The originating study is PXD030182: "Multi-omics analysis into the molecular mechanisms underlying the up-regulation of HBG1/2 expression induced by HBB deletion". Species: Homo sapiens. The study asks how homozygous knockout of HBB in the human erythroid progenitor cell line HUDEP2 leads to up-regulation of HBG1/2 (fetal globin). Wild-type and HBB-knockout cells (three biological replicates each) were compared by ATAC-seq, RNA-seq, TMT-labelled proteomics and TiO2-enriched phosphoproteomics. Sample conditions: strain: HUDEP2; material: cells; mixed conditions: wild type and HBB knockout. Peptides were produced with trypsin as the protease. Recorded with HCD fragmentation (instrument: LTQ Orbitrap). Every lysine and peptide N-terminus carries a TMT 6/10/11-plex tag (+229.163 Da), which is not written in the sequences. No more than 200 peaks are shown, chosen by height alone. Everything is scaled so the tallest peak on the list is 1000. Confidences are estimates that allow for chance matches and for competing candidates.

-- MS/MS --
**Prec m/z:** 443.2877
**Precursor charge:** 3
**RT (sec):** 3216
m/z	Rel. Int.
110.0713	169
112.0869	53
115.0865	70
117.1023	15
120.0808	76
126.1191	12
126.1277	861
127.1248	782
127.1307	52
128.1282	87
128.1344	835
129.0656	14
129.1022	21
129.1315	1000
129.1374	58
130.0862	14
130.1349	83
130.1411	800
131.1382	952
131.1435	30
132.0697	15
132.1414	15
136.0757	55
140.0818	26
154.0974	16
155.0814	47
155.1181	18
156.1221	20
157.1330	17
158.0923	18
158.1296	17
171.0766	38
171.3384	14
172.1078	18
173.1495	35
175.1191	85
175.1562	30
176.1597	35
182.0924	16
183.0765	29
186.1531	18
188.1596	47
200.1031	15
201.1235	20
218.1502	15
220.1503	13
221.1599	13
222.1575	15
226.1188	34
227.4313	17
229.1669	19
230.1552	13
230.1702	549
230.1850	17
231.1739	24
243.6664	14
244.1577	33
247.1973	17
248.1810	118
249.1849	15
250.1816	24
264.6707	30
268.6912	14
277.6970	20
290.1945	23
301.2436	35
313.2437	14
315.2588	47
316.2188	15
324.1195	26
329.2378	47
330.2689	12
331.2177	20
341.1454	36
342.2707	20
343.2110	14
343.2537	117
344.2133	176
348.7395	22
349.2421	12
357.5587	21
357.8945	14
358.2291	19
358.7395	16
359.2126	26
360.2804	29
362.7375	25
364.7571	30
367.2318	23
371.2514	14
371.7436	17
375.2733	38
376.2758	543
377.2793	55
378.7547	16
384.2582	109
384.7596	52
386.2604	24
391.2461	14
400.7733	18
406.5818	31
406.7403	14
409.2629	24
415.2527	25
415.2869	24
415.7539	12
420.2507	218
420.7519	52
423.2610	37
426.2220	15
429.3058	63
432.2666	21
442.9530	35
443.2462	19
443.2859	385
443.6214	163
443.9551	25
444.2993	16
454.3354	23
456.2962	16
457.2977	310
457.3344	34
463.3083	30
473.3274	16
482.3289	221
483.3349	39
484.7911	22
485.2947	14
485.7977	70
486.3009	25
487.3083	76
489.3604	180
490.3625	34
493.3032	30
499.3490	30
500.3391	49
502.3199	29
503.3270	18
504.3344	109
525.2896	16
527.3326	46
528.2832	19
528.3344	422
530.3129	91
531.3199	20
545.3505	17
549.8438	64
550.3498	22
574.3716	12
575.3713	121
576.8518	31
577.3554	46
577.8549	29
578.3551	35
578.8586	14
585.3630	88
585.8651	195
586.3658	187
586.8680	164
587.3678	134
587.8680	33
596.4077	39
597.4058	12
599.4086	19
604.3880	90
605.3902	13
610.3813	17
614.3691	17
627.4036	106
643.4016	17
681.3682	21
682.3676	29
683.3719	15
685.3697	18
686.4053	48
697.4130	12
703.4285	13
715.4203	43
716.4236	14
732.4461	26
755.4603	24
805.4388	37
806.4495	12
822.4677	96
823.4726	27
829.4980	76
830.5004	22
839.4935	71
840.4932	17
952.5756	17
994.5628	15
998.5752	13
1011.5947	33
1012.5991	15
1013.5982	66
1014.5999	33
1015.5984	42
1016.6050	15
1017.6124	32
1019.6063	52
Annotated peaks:
376.2758,y1
489.3604,y2
604.3880,y3
732.4461,y4
829.4980,y5
415.2527,y5^2
493.3032,y6^2
343.2537,b1
250.1816,b2^2
596.4077,b3
362.7375,b4^2
839.4935,b5
420.2507,b5^2
952.5756,b6
715.4203,y4-NH3
406.7403,y5-NH3^2
484.7911,y6-NH3^2
482.3289,b2-NH3
290.1945,b3-NH3^2
822.4677,b5-NH3
315.2588,a1
443.2859,prec^3
341.1454,int(PQD)
112.0869,imm R-NH3
230.1702,tag ion
126.1191,tag reporter
126.1277,tag reporter
127.1248,tag reporter
127.1307,tag reporter
128.1282,tag reporter
128.1344,tag reporter
129.1315,tag reporter
129.1374,tag reporter
130.1349,tag reporter
130.1411,tag reporter
131.1382,tag reporter
131.1435,tag reporter
132.1414,tag reporter M+1
231.1739,tag ion M+1
377.2793,y1 M+1
415.7539,y5^2 M+1
420.7519,b5^2 M+1
443.6214,prec^3 M+1
443.9551,prec^3 M+2
483.3349,b2-NH3 M+1
485.2947,y6-NH3^2 M+1
490.3625,y2 M+1
597.4058,b3 M+1
605.3902,y3 M+1
716.4236,y4-NH3 M+1
823.4726,b5-NH3 M+1
830.5004,y5 M+1
840.4932,b5 M+1
Proposed peptide: LRPQDIK
Conf.: fair
Neutral mass: 1326.841 Da